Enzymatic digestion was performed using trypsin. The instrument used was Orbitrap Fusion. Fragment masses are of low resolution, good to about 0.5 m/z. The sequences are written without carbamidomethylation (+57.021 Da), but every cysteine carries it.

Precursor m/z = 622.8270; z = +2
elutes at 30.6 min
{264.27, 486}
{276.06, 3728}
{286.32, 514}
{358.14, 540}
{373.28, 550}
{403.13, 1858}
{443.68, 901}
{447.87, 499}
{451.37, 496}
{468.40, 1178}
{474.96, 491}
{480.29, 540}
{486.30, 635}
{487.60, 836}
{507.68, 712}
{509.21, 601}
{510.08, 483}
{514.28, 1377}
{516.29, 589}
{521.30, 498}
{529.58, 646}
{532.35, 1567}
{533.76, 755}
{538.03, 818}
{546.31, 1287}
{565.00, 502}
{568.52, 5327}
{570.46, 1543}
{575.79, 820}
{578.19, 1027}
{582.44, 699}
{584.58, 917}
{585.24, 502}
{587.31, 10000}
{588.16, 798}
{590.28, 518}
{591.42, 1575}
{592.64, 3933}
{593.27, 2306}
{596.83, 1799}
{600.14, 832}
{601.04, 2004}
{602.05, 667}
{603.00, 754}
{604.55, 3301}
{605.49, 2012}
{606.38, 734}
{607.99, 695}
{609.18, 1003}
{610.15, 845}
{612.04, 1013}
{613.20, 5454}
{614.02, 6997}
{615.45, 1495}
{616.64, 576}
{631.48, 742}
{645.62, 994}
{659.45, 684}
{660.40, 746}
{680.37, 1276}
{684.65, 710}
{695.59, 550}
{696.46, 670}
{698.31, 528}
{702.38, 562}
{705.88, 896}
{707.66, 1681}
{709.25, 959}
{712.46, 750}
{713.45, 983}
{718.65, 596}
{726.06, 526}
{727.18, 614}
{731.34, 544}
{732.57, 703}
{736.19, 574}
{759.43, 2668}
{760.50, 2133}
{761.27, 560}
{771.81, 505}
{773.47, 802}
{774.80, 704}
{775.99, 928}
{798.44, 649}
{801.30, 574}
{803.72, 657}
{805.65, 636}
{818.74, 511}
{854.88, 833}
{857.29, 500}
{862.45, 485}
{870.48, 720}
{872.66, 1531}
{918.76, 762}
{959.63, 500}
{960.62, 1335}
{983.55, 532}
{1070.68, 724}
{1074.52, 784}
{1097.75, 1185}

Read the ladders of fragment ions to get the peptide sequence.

The precursor m/z of 622.8270 at charge 2+ translates to a neutral mass of 1243.639 Da.

y ladder, read from the C-terminal end, beginning with water plus a proton (19.018):
y? 403.13: +384.11 = a gap, not read here
y? 532.35: +129.22 = E
y? 645.62: +113.27 = L/I
y? 759.43: +113.81 = N
y? 872.66: +113.23 = L/I
y? 959.63: +86.97 = S
y? 1074.52: +114.89 = D
Beyond the last y ion, up to the whole peptide (MH+): 170.13 = a gap consistent with A + V, or G + L/I

We read the b series from the N-terminus, starting from a proton (1.007):
b? 286.32: +285.31 = a gap consistent with E + R, or V + W
b? 373.28: +86.96 = S
b? 486.30: +113.02 = L/I
b? 713.45: +227.15 = a gap consistent with A + R, or K/Q + V, or L/I + N
b? 1070.68: +357.23 = a gap, not read here
Final b -> MH+ less water: 155.96 = R

Between the cleavages of b 1070.68 and y 403.13, by the precursor mass: 228.16 = a gap consistent with D + L/I, or E + V, or M + P, or N + N

Putting the steps together: <170.13>DSLNLE<228.16>R. This is not a full sequence. I and L are not distinguished.

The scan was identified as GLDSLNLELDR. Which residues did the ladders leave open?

170.13: GL, 170.106 by calculation
228.16: LD, 228.111 by calculation
The peptide's calculated mass is 1243.641 Da.

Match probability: 99%
Peak labels:
614.02	p-H2O^2
759.43	y6
403.13	y3
532.35	y4
872.66	y7
514.28	y4-H2O
468.40	b5-H2O
645.62	y5
713.45	b7
538.03	y9^2
1074.52	y9
1070.68	b10
582.44	b6-H2O
696.46	b7-NH3
486.30	b5
373.28	b4
286.32	b3
959.63	y8